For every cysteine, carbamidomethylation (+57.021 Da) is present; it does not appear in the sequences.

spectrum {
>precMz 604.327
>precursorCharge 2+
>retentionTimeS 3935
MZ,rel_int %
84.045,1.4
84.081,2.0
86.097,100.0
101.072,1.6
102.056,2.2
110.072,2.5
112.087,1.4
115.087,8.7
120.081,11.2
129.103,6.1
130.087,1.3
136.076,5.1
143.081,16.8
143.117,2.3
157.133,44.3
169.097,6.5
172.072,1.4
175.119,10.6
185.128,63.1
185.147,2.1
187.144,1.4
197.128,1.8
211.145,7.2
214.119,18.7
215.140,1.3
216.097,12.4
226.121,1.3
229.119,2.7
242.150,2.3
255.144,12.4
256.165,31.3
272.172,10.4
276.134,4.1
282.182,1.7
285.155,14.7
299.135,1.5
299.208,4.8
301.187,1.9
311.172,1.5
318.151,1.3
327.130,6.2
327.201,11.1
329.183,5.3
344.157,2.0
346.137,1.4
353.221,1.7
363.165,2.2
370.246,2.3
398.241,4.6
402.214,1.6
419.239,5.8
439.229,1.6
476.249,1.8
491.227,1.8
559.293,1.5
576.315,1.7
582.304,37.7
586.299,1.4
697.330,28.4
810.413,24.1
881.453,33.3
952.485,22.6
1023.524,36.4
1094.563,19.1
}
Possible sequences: {"IAAAAIDYFPR": 0.99}
Mods: none
Molecular formula: C57H86N14O15
Monoisotopic mass: 1206.6397 Da
Bonds covered: 10 of 10
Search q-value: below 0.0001
Residues the ladder does not order: none
Annotation: 86.097 imm L/I, 185.128 b2, 157.133 a2, 582.304 y4, 1023.524 y9, 881.453 y7, 256.165 b3, 697.330 y5, 810.413 y6, 952.485 y8, 1094.563 y10, 214.119 AAA internal, 143.081 AA internal, 285.155 AAAA internal, 255.144 y2-NH3, 120.081 imm F, 327.201 b4, 175.119 y1, 272.172 y2, 115.087 AA-CO internal, 419.239 y3, 136.076 imm Y, 299.208 a4, 398.241 b5, 229.119 ID internal, 370.246 a5, 402.214 y3-NH3, 112.087 imm R-NH3

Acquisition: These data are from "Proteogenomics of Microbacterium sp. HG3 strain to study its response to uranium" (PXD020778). Origin (species): Microbacterium sp. Sample details: strain: HG3. Protease for the digest: trypsin. Spectra were acquired on Q Exactive HF.